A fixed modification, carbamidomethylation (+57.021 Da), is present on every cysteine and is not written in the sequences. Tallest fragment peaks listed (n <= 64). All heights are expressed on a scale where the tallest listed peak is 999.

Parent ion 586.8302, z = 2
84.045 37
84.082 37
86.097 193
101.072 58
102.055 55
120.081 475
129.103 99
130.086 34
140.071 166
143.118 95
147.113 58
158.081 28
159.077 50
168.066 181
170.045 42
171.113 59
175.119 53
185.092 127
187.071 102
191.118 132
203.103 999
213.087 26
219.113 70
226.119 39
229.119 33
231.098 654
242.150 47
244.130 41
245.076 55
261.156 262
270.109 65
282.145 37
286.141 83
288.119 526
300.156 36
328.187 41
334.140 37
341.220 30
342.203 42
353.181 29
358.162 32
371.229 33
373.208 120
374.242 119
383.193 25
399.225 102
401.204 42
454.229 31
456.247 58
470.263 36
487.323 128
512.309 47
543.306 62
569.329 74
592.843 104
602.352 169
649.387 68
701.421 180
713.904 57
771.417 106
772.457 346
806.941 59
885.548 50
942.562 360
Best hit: TEGLAVDLLNK, confident
PTMs: none
Bonds covered: 9 of 10
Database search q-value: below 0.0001
Protein: Parvulin-like PPIase (Pden_2598, A1B591)
Protein positions: 263-273
Species: Paracoccus denitrificans
Neutral mass: 1171.646 Da
Assignments: 84.045 imm. E-H2O | 84.082 imm. K-NH3 | 86.097 imm. L/I | 102.055 imm. E | 129.103 y1-H2O | 130.086 y1-NH3 | 143.118 internal GL-CO | 147.113 y1 | 159.077 internal EG-CO | 171.113 internal GL | 187.071 internal EG | 203.103 a2 | 213.087 b2-H2O | 229.119 internal DL | 231.098 b2 | 242.150 internal GLA | 244.130 y2-NH3 | 261.156 y2 | 270.109 b3-H2O | 282.145 internal EGL-H2O | 286.141 internal AVD | 288.119 b3 | 300.156 internal EGL | 328.187 internal VDL | 341.220 internal LLN | 342.203 internal DLL | 373.208 a4 | 374.242 y3 | 383.193 b4-H2O | 399.225 internal LAVD | 401.204 b4 | 454.229 b5-H2O | 456.247 internal DLLN | 487.323 y4 | 602.352 y5 | 701.421 y6 | 772.457 y7 | 885.548 y8 | 942.562 y9

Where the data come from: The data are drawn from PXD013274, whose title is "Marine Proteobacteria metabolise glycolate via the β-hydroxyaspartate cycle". Organism: Paracoccus denitrificans PD1222. Recorded for this sample: strain: PD1222; material: cells; time: mid-exponential phase; extract: SDS lysate, tryptic peptides (SP3). For digestion, trypsin was used. Acquisition instrument: Q Exactive.